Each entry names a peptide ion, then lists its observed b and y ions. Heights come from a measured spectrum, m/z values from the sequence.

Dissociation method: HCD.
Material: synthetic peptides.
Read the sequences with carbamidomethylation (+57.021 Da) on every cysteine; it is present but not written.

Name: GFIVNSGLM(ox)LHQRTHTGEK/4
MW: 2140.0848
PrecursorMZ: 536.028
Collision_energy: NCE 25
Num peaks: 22
147.113 9 y1
205.097 29 b2
318.181 28 b3
417.250 4 b4
478.749 4 y8^2+
508.596 10 y13^3+
531.293 8 b5
537.607 32 y14^3+
547.279 7 y9^2+
571.283 4 y5
575.621 100 y15^3+
603.646 5 b16^3+
603.821 3 y10^2+
608.644 91 y16^3+
646.339 49 y17^3+
657.337 17 b12^2+
677.338 10 y11^2+
733.880 8 y12^2+
762.391 35 y13^2+
805.907 49 y14^2+
862.928 70 y15^2+
912.463 8 y16^2+

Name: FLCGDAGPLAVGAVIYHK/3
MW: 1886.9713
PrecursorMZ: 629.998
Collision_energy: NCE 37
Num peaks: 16
147.113 30 y1
261.160 21 b2
284.172 82 y2
421.190 10 b3
447.235 57 y3
560.319 40 y4
593.239 10 b5
659.388 28 y5
721.297 93 b7
730.425 21 y6
787.446 100 y7
886.515 39 y8
931.434 11 b9
957.552 38 y9
1070.636 12 y10
1167.688 17 y11

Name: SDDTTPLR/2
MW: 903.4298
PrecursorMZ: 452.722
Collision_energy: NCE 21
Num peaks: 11
175.119 9 y1
203.066 70 b2
318.093 28 b3
385.256 80 y3
409.206 8 y7^2+
419.141 20 b4
486.303 53 y4
520.189 9 b5
587.351 42 y5
702.378 100 y6
817.405 7 y7

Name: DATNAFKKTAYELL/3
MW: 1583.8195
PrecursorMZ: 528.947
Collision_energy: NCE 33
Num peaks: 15
132.102 100 y1
187.071 35 b2
245.186 25 y2
288.119 14 b3
402.162 4 b4
473.199 15 b5
524.775 1 b10^2+
592.340 4 y10^2+
606.306 1 b11^2+
649.361 2 y11^2+
670.828 6 b12^2+
699.885 7 y12^2+
727.370 4 b13^2+
748.362 1 b7
1048.542 1 b10

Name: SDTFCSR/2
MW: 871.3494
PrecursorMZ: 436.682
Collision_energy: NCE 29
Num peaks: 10
175.119 11 y1
203.066 48 b2
262.151 22 y2
285.129 11 y4^2+
304.114 10 b3
335.652 6 y5^2+
422.182 86 y3
569.250 81 y4
670.298 100 y5
785.325 11 y6

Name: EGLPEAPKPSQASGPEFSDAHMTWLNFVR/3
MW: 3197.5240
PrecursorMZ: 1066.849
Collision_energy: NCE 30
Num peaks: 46
175.119 28 y1
187.071 27 b2
274.187 7 y2
300.155 14 b3
397.208 5 b4
421.256 7 y3
526.251 6 b5
535.299 22 y4
597.288 16 b6
602.308 19 y9^2+
603.312 5 b12^2+
637.827 12 y10^2+
648.383 23 y5
695.340 4 y11^2+
738.856 8 y12^2+
812.390 12 y13^2+
834.462 33 y6
919.488 3 b9
925.438 11 y15^2+
935.510 77 y7
953.949 12 y16^2+
962.950 3 b19^2+
997.465 11 y17^2+
998.468 7 b20^2+
1032.983 6 y18^2+
1066.550 100 y8
1097.013 3 y19^2+
1132.518 3 b22^2+
1140.529 4 y20^2+
1189.055 59 y21^2+
1203.609 35 y9
1205.616 23 b12
1253.103 6 y22^2+
1274.646 32 y10
1292.648 9 b13
1301.629 30 y23^2+
1337.148 6 y24^2+
1349.670 5 b14
1389.673 13 y11
1450.195 10 y26^2+
1476.705 24 y12
1623.774 11 y13
1849.869 5 y15
1906.891 5 y16
1993.922 6 y17
1995.929 7 b20